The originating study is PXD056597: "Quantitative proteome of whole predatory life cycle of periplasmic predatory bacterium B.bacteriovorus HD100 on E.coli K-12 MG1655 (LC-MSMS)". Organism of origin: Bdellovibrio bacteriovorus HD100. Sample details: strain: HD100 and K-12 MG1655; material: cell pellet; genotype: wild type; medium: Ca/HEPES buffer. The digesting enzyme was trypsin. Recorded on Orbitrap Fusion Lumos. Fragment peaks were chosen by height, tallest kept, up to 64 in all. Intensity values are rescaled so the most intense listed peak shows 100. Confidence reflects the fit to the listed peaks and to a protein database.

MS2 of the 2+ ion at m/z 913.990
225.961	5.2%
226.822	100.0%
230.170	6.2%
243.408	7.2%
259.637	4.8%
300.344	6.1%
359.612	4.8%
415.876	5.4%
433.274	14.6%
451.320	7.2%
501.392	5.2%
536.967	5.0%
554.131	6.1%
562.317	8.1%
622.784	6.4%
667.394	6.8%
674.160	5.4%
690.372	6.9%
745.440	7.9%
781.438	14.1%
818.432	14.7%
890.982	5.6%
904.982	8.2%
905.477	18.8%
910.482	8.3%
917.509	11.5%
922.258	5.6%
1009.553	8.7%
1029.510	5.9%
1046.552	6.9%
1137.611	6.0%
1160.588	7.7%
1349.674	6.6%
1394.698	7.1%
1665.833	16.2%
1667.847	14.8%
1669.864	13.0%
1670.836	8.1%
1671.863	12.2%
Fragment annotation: y1 (451.320), y3 (667.394), y4 (781.438), y5 (910.482), y6 (1009.553), y7 (1137.611), y9 (1394.698), b1 (433.274), b2 (562.317), b3 (690.372), b4 (818.432), b5 (917.509), b6 (1046.552), b7 (1160.588), b6-NH3 (1029.510), precursor-H2O 2+ (904.982), precursor-NH3 2+ (905.477)
ID: (+304.21)-QEQQVENSEK(+304.21)
Estimated confidence: secure
Next best: -
PTMs: a TMTpro tag on the N-terminus and a TMTpro tag on K10
Theoretical neutral mass: 1825.9667 Da
Bond coverage: 8 of 9
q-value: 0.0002
Organism: Bdellovibrio bacteriovorus
Precursor neutral mass: 1825.965 Da
Residues whose order the peaks leave open: S8-E9